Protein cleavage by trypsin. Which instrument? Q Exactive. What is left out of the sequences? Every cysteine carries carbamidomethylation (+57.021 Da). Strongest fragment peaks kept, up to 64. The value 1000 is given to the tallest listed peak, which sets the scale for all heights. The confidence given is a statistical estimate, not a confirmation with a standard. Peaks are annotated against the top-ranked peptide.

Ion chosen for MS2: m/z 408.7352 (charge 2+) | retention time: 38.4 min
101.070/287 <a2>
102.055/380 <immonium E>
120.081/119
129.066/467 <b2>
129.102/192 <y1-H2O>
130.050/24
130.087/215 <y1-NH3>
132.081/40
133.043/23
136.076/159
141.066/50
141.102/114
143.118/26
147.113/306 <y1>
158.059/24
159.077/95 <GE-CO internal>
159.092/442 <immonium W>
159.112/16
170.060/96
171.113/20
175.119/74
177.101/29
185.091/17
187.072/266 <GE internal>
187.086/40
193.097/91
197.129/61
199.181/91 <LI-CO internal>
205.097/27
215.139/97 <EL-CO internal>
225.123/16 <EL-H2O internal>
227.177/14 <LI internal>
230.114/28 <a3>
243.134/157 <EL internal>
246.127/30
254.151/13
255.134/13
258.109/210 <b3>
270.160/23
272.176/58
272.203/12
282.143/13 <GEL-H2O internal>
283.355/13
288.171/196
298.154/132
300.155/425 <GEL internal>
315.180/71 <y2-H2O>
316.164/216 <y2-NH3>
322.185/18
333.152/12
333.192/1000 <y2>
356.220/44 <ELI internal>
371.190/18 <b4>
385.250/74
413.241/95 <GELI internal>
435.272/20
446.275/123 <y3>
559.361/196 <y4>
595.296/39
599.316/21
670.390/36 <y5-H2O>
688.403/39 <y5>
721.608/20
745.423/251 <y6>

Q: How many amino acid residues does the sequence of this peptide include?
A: The peptide has 7 residues.

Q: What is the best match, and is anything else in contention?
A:
  AGELIWK 0.99

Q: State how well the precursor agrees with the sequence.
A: Taking 408.7343 as the calculated m/z, the error equals +2.1 ppm.

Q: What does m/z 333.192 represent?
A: The peak at m/z 333.192 comes from y2, that is, the last 2 residues (WK), charge 1+.